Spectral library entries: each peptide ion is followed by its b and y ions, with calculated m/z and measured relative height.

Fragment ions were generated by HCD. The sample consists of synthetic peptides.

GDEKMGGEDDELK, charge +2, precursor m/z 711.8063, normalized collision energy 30
147.113	26	y1
173.056	8	b2
260.197	27	y2
302.098	8	b3
389.239	9	y3
430.193	8	b4
504.266	12	y4
618.255	8	b6
619.293	9	y5
625.782	46	y11++
683.296	4	y12++
748.336	3	y6
804.319	5	b8
805.357	15	y7
862.379	100	y8
919.346	6	b9
993.419	99	y9
1034.373	9	b10
1121.514	9	y10
1163.416	15	b11
1276.500	9	b12

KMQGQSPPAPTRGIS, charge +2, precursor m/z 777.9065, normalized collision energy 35
106.050	2	y1
260.143	5	b2
388.201	11	b3
445.223	5	b4
448.253	14	y9++
573.281	7	b5
630.357	26	y6
640.332	3	b12++
660.313	12	b6
701.394	4	y7
713.859	3	y14++
798.447	28	y8
895.500	100	y9
925.456	5	b9
982.532	36	y10
1110.590	6	y11
1167.612	29	y12
1295.670	11	y13
1426.711	9	y14

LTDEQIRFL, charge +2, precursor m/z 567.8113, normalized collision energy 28
132.102	3	y1
215.139	38	b2
279.170	10	y2
330.166	7	b3
428.730	5	b7++
435.271	36	y3
459.209	5	b4
460.745	1	y7++
502.264	5	b8++
511.269	7	y8++
548.355	29	y4
587.267	7	b5
676.414	29	y5
700.351	2	b6
805.457	27	y6
856.452	9	b7
920.484	100	y7
1003.521	6	b8
1021.531	42	y8

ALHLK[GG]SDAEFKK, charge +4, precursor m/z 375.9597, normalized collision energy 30
147.113	62	y1
185.128	16	b2
211.642	45	y3++
275.208	48	y2
311.682	54	y5++
322.187	97	b3
339.208	4	b5++
369.195	16	y6++
412.711	38	y7++
422.276	100	y3
435.271	30	b4
440.238	17	b7++
452.242	15	b11+++
475.756	4	b8++
477.265	12	y11+++
551.319	58	y4
590.322	11	y9++
622.356	80	y5
658.852	9	y10++
737.383	32	y6
824.415	45	y7

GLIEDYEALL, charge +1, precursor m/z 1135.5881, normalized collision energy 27
171.113	1	b2
245.186	1	y2
284.197	10	b3
316.223	1	y3
413.239	9	b4
445.266	1	y4
528.266	16	b5
608.329	3	y5
691.330	25	b6
820.372	30	b7
891.409	100	b8
1004.494	41	b9

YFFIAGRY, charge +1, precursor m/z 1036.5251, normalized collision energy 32
311.139	54	b2
338.182	3	y2
395.204	4	y3
458.207	49	b3
466.241	4	y4
571.292	7	b4
579.325	3	y5
642.329	3	b5
699.350	1	b6
726.393	3	y6
855.451	12	b7
873.462	100	y7

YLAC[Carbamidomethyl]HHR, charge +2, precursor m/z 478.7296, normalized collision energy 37
175.119	53	y1
277.155	21	b2
305.137	12	y4++
312.178	25	y2
340.656	19	y5++
348.192	3	b3
397.198	15	y6++
449.237	26	y3
609.267	31	y4
680.305	100	y5
793.389	23	y6

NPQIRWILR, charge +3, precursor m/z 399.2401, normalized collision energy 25
175.119	10	y1
212.103	3	b2
288.203	38	y2
340.162	1	b3
372.237	19	y5++
401.287	14	y3
428.779	84	y6++
492.809	61	y7++
541.335	100	y8++
587.366	9	y4

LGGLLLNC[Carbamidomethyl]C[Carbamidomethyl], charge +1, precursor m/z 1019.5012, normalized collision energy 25
339.079	56	y2
341.218	65	b4
453.122	83	y3
454.302	100	b5
566.206	61	y4
567.386	64	b6
679.290	56	y5
681.429	39	b7
841.460	23	b8

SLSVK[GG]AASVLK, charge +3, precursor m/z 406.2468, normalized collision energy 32
147.113	41	y1
201.123	52	b2
260.197	44	y2
288.155	11	b3
315.184	2	b5++
359.265	8	y3
415.758	24	y7++
446.297	41	y4
465.293	8	y8++
508.809	4	y9++
517.334	47	y5
588.372	100	y6
629.362	1	b5
700.399	2	b6
830.509	50	y7
1016.610	1	y9

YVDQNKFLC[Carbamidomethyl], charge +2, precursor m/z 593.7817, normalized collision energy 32
179.048	100	y1
263.139	32	b2
292.133	21	y2
378.166	10	b3
405.202	2	y6++
439.201	6	y3
506.225	4	b4
567.296	19	y4
620.267	6	b5
681.339	19	y5
748.362	6	b6
809.397	11	y6
895.431	22	b7
924.424	59	y7
1008.515	8	b8
1023.493	9	y8